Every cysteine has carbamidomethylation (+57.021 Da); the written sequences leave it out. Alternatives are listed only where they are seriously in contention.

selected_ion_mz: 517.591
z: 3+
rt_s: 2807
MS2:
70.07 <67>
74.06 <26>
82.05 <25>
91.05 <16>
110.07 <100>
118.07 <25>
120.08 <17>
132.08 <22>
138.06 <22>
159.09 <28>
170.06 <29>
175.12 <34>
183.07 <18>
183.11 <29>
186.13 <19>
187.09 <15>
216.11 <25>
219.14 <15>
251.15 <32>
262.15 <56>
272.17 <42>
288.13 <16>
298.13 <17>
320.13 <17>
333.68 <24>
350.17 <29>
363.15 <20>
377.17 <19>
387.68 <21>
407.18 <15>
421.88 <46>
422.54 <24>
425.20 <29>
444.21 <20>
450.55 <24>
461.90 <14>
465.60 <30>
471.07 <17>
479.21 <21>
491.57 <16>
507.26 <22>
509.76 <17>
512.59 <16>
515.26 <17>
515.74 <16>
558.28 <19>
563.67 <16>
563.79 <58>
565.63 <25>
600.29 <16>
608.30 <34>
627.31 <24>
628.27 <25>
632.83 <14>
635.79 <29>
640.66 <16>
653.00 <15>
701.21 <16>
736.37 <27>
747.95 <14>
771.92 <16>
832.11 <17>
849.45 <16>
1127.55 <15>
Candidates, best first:
- WTHPPFSAHLDSR (firm, 99%)
Formula: C71H99N21O19
Bond coverage: 6 of 12
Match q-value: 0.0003
Protein match: Peptidase M20 dimerisation domain-containing protein (L484_002939, W9R3V0)
Position in protein: 115-127
Order taken from the database: W1-T2, P5-L10
Fragment ions: {"y(1) +R": 175.12, "y(2) +S": 262.15, "y(3) +D": 377.17, "y(9)++": 515.26, "y(10)++ +P": 563.79, "y(11)+++ +H": 421.88, "b(2) +WT": 288.13, "b(3) +H": 425.20, "b(3)-H2O": 407.18, "imm P": 70.07, "imm T": 74.06, "imm H": 110.07, "imm F": 120.08, "imm W": 159.09}

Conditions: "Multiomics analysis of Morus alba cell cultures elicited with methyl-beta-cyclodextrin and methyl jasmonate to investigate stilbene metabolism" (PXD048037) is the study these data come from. Source species: Morus alba. Conditions of this sample: material: suspension culture cells; extract: total protein, phenol extraction, tryptic digest. Enzyme: trypsin. Fragmentation: CID; instrument: 6550 iFunnel Q-TOF LC/MS.